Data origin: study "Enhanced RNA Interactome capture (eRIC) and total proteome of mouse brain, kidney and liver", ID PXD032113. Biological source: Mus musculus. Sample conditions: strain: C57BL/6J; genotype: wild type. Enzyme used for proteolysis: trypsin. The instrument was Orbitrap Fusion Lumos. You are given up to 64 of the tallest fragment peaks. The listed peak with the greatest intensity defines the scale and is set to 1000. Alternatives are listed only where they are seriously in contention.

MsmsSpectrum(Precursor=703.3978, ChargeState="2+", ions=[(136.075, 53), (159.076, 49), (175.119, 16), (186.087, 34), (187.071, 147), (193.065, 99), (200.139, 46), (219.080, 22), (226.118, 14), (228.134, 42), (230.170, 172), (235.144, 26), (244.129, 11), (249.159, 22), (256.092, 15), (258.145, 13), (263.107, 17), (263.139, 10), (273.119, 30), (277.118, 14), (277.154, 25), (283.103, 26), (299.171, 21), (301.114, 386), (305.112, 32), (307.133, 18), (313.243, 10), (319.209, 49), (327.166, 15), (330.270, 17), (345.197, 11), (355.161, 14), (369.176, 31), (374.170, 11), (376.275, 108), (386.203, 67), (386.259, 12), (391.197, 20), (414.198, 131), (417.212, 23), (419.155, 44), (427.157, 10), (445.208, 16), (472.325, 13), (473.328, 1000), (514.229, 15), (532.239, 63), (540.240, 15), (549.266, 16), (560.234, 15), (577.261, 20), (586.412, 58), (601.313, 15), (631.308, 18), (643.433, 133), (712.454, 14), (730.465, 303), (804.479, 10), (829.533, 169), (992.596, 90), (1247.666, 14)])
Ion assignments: y1 +K[TMT6plex] 376.275; y2 +P 473.328; y3 +L 586.412; y4 +G 643.433; y5 +S 730.465; y6 +V 829.533; y7 +Y 992.596; b2 +DA 187.071; b3 +N 301.114; b4 +L 414.198; b5 +Y 577.261; y5-18 712.454; b3-18 283.103; b5-17 560.234; a2 159.076; a3 273.119; a4 386.203; a5 549.266; int AN 186.087; int NL-28 200.139; int VSG-18 226.118; int NL 228.134; int YV-28 235.144; int VSG 244.129; int LY-28 249.159; int SGL 258.145; int YV 263.139; int LY 277.154; int ANL 299.171; int NLY 391.197; imm. Y 136.075; cleaved tag 230.170
Best match: DANLYVSGLPK[TMT6plex]
Assignment confidence: very high
Bond coverage: 9 of 10
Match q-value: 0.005
Precursor neutral mass: 1404.781 Da
Residues the ladder does not order: D1-A2